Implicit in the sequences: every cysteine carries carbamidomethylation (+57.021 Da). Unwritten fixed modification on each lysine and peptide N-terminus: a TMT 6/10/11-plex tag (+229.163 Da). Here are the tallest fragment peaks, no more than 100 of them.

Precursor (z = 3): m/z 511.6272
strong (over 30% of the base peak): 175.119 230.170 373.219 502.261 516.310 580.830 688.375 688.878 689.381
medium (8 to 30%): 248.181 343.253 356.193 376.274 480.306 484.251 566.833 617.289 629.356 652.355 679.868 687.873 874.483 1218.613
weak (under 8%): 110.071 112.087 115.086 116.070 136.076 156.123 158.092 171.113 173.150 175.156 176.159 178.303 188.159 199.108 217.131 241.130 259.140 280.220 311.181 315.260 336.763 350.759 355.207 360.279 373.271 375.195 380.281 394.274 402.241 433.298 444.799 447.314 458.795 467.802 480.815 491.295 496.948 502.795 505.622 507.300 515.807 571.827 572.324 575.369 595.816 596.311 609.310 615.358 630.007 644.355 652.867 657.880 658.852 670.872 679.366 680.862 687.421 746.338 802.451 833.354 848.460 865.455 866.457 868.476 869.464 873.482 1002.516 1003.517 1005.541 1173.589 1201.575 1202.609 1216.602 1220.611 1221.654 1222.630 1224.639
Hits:
#1 LKSEDEPTR (high, 99%)
Mods: only the fixed ones
Formula: C60[13C]8H115N15[15N]2O22
Theoretical neutral mass: 1531.8612 Da
Error: -0.9 ppm
Bonds covered: 8 of 8
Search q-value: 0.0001
Residues whose order the peaks leave open: none
Identified fragments: 516.310: b(5)++ | 230.170: intact tag | 580.830: b(6)++ | 502.261: y(4)+ | 175.119: y(1)+ | 373.219: y(3)+ | 343.253: b(1)+ | 356.193: y(3)-NH3+ | 617.289: y(5)+ | 484.251: y(4)-H2O+ | 629.356: b(7)++ | 158.092: y(1)-NH3+ | 458.795: b(4)++ | 350.759: b(2)++ | 670.872: b(8)-H2O++ | 315.260: a(1)+ | 833.354: y(7)+ | 394.274: b(3)++ | 199.108: int(PT) | 505.622: p-H2O+++ | 171.113: int(PT-CO) | 259.140: y(2)-NH3+ | 355.207: y(3)-H2O+ | 595.816: y(8)++ | 1173.589: y(8)-NH3+ | 112.087: imm(R-NH3) | 572.324: b(6)-H2O++ 13C | 571.827: b(6)-H2O++ | 507.300: b(5)-H2O++

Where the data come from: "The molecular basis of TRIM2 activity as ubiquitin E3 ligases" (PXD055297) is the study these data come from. Species listed for the study: Homo sapiens and Mus musculus. Recorded for this sample: method: TMT isobaric labelling, high pH reversed-phase fractionation, nanoLC-MS/MS DDA; fraction: fraction 11. Proteins were proteolysed with trypsin. Fragmentation | HCD.